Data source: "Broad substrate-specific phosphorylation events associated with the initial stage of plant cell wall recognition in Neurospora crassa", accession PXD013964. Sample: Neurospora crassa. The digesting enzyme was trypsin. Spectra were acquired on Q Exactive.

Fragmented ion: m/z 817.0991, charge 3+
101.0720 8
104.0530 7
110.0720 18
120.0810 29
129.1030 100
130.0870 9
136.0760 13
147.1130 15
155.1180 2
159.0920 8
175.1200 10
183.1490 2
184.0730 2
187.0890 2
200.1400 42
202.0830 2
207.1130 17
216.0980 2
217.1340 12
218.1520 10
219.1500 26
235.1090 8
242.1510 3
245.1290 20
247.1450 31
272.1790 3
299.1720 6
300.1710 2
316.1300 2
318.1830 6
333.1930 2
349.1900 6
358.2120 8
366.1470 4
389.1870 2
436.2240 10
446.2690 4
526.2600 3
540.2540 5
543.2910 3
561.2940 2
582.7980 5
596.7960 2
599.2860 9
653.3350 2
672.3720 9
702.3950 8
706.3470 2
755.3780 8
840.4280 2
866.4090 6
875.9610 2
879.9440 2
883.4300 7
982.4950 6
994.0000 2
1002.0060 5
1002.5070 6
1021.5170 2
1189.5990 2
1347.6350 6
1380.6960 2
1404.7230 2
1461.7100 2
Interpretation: FSVHKNDNHIIQGIATLDALDK
Confidence: 90%
Mods: none | Chemical formula: C108H173N31O34 | Neutral mass: 2448.275 Da | Order not fixed by the main ion series: F1-S2, V3-K5, N6-H9, Q12-L17, A19-D21
Peak identities:
- 129.1030: y(1)-H2O
- 120.0810: immonium F
- 110.0720: immonium H
- 207.1130: a(2)
- 147.1130: y(1)
- 130.0870: y(1)-NH3
- 235.1090: b(2)
- 101.0720: immonium Q
- 1002.5070: b(18)^2+
- 299.1720: int IQG
- 540.2540: b(9)^2+
- 446.2690: y(4)
- 242.1510: int GIA
- 653.3350: b(11)^2+
- 596.7960: b(10)^2+
- 300.1710: b(5)^2+
- 994.0000: b(18)-NH3^2+
- 879.9440: b(16)-NH3^2+
- 561.2940: y(5)
Another precursor seems to contribute: VFAKPFLGQLGNGHVQGVYSMAK (3+, m/z 816.77): y(2) 218.1520, b(2) 247.1450, b(3) 318.1830, y(3) 349.1900, y(4) 436.2240, y(5) 599.2860, y(7) 755.3780, y(8) 883.4300